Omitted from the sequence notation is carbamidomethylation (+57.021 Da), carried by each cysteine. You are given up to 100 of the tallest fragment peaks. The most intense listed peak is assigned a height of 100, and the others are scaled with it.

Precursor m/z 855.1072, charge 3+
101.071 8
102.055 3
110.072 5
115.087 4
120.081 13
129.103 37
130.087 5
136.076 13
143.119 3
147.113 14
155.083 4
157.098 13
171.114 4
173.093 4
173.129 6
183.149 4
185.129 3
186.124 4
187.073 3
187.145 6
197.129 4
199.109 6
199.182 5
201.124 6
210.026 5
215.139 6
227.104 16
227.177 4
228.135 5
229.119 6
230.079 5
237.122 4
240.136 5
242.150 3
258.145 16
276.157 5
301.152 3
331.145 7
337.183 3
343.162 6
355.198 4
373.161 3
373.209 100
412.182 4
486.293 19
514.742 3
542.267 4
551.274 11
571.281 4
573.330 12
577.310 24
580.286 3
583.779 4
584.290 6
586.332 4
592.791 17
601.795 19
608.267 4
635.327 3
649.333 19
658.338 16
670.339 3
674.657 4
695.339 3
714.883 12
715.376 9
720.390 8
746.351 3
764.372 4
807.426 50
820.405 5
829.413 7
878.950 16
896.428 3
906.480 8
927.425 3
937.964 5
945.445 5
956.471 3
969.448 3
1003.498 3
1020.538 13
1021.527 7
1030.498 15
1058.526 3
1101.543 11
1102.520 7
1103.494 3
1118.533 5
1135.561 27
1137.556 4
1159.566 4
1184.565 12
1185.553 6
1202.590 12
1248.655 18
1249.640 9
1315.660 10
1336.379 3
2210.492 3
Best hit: GVTYRPPGSDATLLDNVSFSLPEK (prob. 99%)
Formula: C114H179N29O38 | Monoisotopic mass: 2562.2966 Da | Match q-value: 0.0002 | Precursor neutral mass: 2562.300 Da
Peak identities:
imm. E	102.055
imm. F	120.081
a2	129.103
y1-NH3	130.087
imm. Y	136.076
y1	147.113
internal-PG	155.083
b2	157.098
internal-AT	173.093
internal-VT-CO	173.129
internal-DA	187.073
internal-TL-CO	187.145
internal-TL-H2O	197.129
internal-PE-CO	199.109
internal-LL-CO	199.182
internal-VT	201.124
internal-TL	215.139
internal-PE	227.104
internal-LL	227.177
internal-LD	229.119
internal-DN	230.079
b3-H2O	240.136
b3	258.145
y2	276.157
internal-NVS	301.152
internal-LDN	343.162
y3-H2O	355.198
y3	373.209
y4	486.293
b11-H2O++	542.267
b11++	551.274
y5	573.330
b5	577.310
b12-H2O++	592.791
b12++	601.795
b13-H2O++	649.333
b13++	658.338
b14++	714.883
y6	720.390
y7	807.426
b16-H2O++	820.405
b16++	829.413
b17++	878.950
y9	1020.538
b10	1030.498
b11	1101.543
y10-NH3	1118.533
y10	1135.561
b12-H2O	1184.565
b12-NH3	1185.553
b12	1202.590
y11	1248.655
b13	1315.660

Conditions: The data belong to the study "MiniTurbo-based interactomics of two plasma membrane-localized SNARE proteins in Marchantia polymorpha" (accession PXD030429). The sample derives from Marchantia polymorpha. Enzyme: trypsin. Setup: Q Exactive, HCD.